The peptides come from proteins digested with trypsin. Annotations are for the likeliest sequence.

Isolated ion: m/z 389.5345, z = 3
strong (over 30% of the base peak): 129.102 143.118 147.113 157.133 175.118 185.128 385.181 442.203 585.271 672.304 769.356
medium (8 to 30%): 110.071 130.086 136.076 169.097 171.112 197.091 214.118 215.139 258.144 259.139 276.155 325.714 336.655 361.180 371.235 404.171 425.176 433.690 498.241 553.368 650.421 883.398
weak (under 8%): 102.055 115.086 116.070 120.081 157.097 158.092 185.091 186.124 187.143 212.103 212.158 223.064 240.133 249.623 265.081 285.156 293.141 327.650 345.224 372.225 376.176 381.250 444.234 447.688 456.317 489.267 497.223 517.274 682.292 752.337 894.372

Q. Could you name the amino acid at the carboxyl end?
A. Residue: arginine (R).

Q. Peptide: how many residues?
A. Residues: 11.

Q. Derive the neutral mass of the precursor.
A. 1165.582 Da, obtained as 3 × (m/z − 1.00728).

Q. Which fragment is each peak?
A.
102.055 → immonium E
110.071 → immonium H
143.118 → internal AV-CO
157.097 → internal PS-CO
157.133 → a2
158.092 → y1-NH3
171.112 → internal AV
175.118 → y1
185.091 → internal PS
185.128 → b2
186.124 → internal VN-CO
212.103 → internal NP
214.118 → internal VN
249.623 → y4++
285.156 → internal AVN
293.141 → y5++
327.650 → y6-H2O++
336.655 → y6++
361.180 → y3
376.176 → y7-H2O++
385.181 → y7++
433.690 → y8-NH3++
442.203 → y8++
498.241 → y4
585.271 → y5
672.304 → y6
752.337 → y7-NH3
769.356 → y7
883.398 → y8

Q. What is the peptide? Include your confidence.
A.
1. IAVNPSSHGER, 99%